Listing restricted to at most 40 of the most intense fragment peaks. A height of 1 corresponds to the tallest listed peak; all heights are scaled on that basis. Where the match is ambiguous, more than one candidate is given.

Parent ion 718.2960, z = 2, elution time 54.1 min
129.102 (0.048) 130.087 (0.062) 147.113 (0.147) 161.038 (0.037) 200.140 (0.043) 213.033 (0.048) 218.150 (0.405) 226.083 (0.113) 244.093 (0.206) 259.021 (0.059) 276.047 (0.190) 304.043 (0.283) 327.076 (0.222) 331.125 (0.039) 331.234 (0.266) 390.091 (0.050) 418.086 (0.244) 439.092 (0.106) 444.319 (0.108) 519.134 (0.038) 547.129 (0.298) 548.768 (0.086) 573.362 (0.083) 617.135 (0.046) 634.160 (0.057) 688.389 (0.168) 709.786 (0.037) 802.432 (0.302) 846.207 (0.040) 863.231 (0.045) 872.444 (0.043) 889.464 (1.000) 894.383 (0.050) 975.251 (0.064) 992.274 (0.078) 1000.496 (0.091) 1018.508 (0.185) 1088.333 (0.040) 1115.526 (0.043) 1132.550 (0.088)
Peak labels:
147.113	y1
218.150	y2
331.234	y3
444.319	y4
573.362	y5
688.389	y6
802.432	y7
889.464	y8
1018.508	y9
1115.526	y10
418.086	b3
547.129	b4
634.160	b5
863.231	b7
992.274	b8
129.102	y1-H2O
130.087	y1-NH3
200.140	y2-H2O
872.444	y8-NH3
1000.496	y9-H2O
617.135	b5-NH3
846.207	b7-NH3
975.251	b8-NH3
1088.333	b9-NH3
390.091	a3
519.134	a4
709.786	prec-NH3++
331.125	ESN internal
Peptide candidates:
* C[Carbamidomethyl]C[Carbamidomethyl]N[Ammonia-loss]ESNDELLAK - 0.90
Molecular formula: C56H90N16O24S2 | Monoisotopic mass: 1434.5755 Da | From protein: Ferredoxin, iron-sulfur cluster-binding protein (fdx1, A0A916KLL7) | Neutral mass: 1434.577 Da | Residues whose order the peaks leave open: none

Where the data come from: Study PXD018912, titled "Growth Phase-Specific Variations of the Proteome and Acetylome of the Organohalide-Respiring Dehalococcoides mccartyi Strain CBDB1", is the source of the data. Taxon: Dehalococcoides mccartyi CBDB1. Sample details: strain: CBDB1; material: cells; medium: carbonate-buffered synthetic medium with acetate, hydrogen and 1,2,3-trichlorobenzene. Enzyme used for proteolysis: trypsin.